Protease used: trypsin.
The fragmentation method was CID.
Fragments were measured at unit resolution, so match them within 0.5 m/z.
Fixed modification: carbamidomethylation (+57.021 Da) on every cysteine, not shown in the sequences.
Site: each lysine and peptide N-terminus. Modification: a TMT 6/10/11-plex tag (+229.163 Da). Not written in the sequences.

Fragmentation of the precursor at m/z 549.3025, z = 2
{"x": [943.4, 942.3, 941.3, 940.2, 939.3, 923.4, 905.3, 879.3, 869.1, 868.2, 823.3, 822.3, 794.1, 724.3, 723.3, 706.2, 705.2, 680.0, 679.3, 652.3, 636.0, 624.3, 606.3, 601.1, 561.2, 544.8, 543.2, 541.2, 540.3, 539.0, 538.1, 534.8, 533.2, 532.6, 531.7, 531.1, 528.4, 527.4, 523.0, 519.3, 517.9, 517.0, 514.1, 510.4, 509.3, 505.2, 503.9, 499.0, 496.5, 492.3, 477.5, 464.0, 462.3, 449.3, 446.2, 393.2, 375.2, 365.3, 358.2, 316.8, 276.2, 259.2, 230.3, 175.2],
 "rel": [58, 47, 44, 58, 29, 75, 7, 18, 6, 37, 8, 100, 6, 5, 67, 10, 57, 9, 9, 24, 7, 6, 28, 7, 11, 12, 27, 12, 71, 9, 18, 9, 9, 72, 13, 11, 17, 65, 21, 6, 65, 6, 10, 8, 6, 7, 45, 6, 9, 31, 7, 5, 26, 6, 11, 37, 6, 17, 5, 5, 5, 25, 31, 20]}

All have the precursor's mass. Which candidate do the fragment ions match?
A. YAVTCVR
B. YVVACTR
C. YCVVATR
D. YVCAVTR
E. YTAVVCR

Result: D, YVCAVTR. b and y ions matched: 6 for A, 8 for B, 8 for C, 12 for D and 5 for E.

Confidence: secure, 99%
Interpreted peaks: y1 175.2, y2-NH3 259.2, y2 276.2, y3-NH3 358.2, a1 365.3, y3 375.2, b1 393.2, y4 446.2, b2 492.3, prec-H2O^2 540.3, y5 606.3, a3 624.3, b3 652.3, y6 705.2, y6+i 706.2, b4 723.3, b4+i 724.3, b5 822.3, b5+i 823.3, b6-H2O 905.3, b6 923.4